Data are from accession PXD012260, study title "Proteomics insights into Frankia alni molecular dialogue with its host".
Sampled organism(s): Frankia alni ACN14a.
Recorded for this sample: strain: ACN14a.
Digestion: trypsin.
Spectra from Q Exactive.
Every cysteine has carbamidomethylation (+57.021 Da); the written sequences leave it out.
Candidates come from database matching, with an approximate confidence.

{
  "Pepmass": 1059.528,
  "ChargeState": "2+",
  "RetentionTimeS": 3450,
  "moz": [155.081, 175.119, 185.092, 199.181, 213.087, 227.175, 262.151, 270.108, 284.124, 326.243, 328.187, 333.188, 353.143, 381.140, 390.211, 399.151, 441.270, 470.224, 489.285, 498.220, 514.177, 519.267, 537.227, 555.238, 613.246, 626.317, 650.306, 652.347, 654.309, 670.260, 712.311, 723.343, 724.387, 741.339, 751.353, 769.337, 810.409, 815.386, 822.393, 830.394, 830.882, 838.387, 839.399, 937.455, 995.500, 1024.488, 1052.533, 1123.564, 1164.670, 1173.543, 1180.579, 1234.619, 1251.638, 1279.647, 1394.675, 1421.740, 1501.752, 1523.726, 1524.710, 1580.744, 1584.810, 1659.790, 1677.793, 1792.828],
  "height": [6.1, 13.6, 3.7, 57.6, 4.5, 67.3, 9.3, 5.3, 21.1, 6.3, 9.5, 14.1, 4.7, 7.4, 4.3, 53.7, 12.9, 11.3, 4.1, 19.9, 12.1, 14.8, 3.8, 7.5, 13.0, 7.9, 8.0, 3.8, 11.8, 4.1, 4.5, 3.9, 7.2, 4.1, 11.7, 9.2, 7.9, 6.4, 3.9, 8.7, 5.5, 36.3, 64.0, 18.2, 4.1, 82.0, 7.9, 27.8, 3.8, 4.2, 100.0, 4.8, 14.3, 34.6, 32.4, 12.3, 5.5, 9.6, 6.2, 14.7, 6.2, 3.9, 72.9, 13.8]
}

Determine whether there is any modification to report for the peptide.
No, none.

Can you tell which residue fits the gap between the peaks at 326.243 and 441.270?
For a gap of 115.027, the match is aspartate (D), with residue mass 115.027.

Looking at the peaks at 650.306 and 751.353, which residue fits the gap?
The residue matching the gap of 101.047 is threonine (T), residue mass 101.048.

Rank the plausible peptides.
LLVDPGEDVGVSVSTMWASR
Confidence: almost certain, 99%

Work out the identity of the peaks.
175.119 [y1] | 262.151 [y2] | 333.188 [y3] | 519.267 [y4] | 650.306 [y5] | 751.353 [y6] | 838.387 [y7] | 937.455 [y8] | 1024.488 [y9] | 1123.564 [y10] | 1180.579 [y11] | 1279.647 [y12] | 1394.675 [y13] | 1523.726 [y14] | 1580.744 [y15] | 1677.793 [y16] | 1792.828 [y17] | 227.175 [b2] | 326.243 [b3] | 441.270 [b4] | 724.387 [b7] | 995.500 [b10] | 1659.790 [y16-H2O] | 830.394 [y16-H2O++] | 830.882 [y16-NH3++] | 199.181 [a2] | 155.081 [PG internal] | 185.092 [DP-CO internal] | 213.087 [DP internal] | 270.108 [DPG internal] | 284.124 [PGE internal] | 328.187 [LVD internal] | 399.151 [DPGE internal] | 498.220 [PGEDV internal] | 555.238 [PGEDVG internal]